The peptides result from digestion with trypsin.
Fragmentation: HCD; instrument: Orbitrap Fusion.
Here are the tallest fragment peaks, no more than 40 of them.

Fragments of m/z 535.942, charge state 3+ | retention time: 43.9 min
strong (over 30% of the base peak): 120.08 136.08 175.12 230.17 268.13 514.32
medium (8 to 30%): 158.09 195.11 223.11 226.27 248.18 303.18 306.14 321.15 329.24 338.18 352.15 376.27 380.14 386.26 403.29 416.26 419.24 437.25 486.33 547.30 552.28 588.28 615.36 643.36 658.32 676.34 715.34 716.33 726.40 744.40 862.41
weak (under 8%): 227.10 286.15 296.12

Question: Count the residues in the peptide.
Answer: 11 residues long.

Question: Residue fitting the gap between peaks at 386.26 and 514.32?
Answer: The residue mass of glutamine (Q) is 128.06, which matches the gap of 128.06.

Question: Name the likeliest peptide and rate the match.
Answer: (tmt)-VGQETFYDVYR 99%

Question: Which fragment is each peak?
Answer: y1 +R (175.12); y2 +Y (338.18); y3 +V (437.25); y4 +D (552.28); y5 +Y (715.34); y6 +F (862.41); b1 +(tmt)-V (329.24); b2 +G (386.26); b3 +Q (514.32); b4 +E (643.36); b5 +T (744.40); y1-NH3 (158.09); y2-NH3 (321.15); y3-H2O (419.24); y4-NH3^2 (268.13); b5-H2O (726.40); a3 (486.33); a4 (615.36); imm F (120.08); imm Y (136.08); cleaved tag (230.17)

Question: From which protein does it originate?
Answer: Ubiquinol-cytochrome c reductase complex assembly factor 5 (UQCC5, Q8WVI0), residues 45 to 55.

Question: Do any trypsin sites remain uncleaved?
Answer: None.

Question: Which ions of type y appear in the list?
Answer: y1, y2, y3, y4, y5 and y6.

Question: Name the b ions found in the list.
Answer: b1, b2, b3, b4 and b5.